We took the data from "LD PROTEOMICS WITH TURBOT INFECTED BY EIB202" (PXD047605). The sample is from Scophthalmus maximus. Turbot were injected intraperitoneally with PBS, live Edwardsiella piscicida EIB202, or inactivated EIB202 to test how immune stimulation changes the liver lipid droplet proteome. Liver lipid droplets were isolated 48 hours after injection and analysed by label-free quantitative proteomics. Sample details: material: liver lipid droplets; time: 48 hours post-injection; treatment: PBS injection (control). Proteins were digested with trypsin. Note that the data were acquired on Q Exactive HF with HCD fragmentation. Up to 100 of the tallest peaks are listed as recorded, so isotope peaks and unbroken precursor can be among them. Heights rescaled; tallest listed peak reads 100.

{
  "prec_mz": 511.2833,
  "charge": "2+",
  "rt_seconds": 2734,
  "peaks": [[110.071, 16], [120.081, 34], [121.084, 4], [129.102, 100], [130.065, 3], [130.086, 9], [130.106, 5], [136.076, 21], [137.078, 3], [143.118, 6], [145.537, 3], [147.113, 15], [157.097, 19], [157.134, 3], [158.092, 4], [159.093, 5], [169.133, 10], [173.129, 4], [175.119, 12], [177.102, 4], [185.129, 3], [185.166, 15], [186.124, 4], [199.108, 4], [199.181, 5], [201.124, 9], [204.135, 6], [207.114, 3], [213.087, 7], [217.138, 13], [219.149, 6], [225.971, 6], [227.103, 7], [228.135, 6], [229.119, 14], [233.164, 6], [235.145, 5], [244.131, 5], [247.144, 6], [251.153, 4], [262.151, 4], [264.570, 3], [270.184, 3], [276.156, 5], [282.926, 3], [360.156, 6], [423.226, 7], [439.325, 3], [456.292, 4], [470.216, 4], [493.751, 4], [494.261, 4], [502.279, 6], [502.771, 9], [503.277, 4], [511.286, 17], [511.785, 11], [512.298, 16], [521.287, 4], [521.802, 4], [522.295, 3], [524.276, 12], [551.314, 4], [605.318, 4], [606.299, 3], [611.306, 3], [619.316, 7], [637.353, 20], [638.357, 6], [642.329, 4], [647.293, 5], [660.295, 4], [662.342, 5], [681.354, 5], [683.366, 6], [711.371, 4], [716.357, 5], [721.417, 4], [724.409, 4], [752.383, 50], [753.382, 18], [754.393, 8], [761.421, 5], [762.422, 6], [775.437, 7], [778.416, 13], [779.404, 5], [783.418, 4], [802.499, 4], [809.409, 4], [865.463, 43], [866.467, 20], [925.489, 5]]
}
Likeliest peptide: GVIDLTFEK - confident, 99%
PTMs: none
Chemical formula: C47H76N10O15
Error: +2.8 ppm
Matched intensity: 53%
Bond coverage: 7 of 8
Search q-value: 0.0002
Order taken from the database: G1-V2
Peak labels: Imm-F = 120.081; Imm-F isotope = 121.084; a2 = 129.102; y1-NH3 = 130.086; a2 isotope = 130.106; y1 = 147.113; b2 = 157.097; internal-ID-CO = 201.124; internal-ID = 229.119; b3 = 270.184; y2 = 276.156; y3 = 423.226; precursor-H2O++ = 502.279; precursor-NH3++ = 502.771; precursor-NH3++ isotope = 503.277; precursor++ = 511.286; precursor++ isotope = 511.785; y4 = 524.276; y5 = 637.353; y5 isotope = 638.357; y6 = 752.383; y6 isotope = 753.382; y7 = 865.463; y7 isotope = 866.467